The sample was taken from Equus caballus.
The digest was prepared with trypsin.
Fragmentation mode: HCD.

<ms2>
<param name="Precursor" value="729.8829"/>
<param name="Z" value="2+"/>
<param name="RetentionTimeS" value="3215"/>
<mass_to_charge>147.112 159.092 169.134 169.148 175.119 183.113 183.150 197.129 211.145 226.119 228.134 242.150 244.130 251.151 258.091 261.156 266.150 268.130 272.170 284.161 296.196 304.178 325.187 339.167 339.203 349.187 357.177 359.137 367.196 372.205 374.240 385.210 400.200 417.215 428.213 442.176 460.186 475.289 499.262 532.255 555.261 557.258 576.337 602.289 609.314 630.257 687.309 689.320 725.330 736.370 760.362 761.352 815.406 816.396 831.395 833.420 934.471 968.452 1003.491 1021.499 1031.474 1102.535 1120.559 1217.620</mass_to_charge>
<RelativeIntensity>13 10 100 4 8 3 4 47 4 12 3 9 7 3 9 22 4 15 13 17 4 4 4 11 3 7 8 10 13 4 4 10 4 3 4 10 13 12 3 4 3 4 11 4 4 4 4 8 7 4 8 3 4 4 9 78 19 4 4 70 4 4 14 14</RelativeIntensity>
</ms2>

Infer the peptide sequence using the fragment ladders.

A precursor at m/z 729.8829 with charge 2+ means a neutral mass of 1457.751 Da.

y ladder as read from the C-terminus, with water plus a proton (19.018) as the base:
y1 147.112: +128.094 = K
y2 261.156: +114.044 = N
y3 374.240: +113.084 = L/I
y4 475.289: +101.049 = T
y5 576.337: +101.048 = T
y6 736.370: +160.033 = C(+57.02)
y7 833.420: +97.050 = P
y8 934.471: +101.051 = T
y9 1021.499: +87.028 = S
y10 1120.559: +99.060 = V
y11 1217.620: +97.061 = P
MH+ exceeds the last y ion by 241.14, corresponding to a gap (could be L/I + Q, in either order)

The b ladder begins at 1.007 (a proton) and is read from the N-terminus:
b ion 242.150: +241.143 = a gap (could be L/I + Q, in either order)
b ion 339.203: +97.053 = P

Together the steps give <gap 241.143>PVSTPC[Carbamidomethyl]TTLNK, with each open stretch written as its mass. L stands for leucine or isoleucine, which have the same mass.

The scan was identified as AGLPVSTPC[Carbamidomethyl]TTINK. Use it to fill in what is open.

Gap 241.143 -> AGL (241.143)
Its calculated mass is 1457.755 Da, and the precursor gives 1457.751.

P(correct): 99%
Assignments:
147.112  y1
261.156  y2
374.240  y3
475.289  y4
576.337  y5
736.370  y6
833.420  y7
417.215  y7(2+)
934.471  y8
1021.499  y9
1120.559  y10
1217.620  y11
609.314  y11(2+)
242.150  b3
339.203  b4
244.130  y2-NH3
815.406  y7-H2O
816.396  y7-NH3
1003.491  y9-H2O
169.134  int. PV-CO
183.150  int. LP-CO
197.129  int. PV
211.145  int. LP
228.134  int. IN
258.091  int. PC[Carbamidomethyl]
266.150  int. PVS-H2O
284.161  int. PVS
359.137  int. TPC[Carbamidomethyl]
385.210  int. PVST
460.186  int. TPC[Carbamidomethyl]T
687.309  int. PC[Carbamidomethyl]TTIN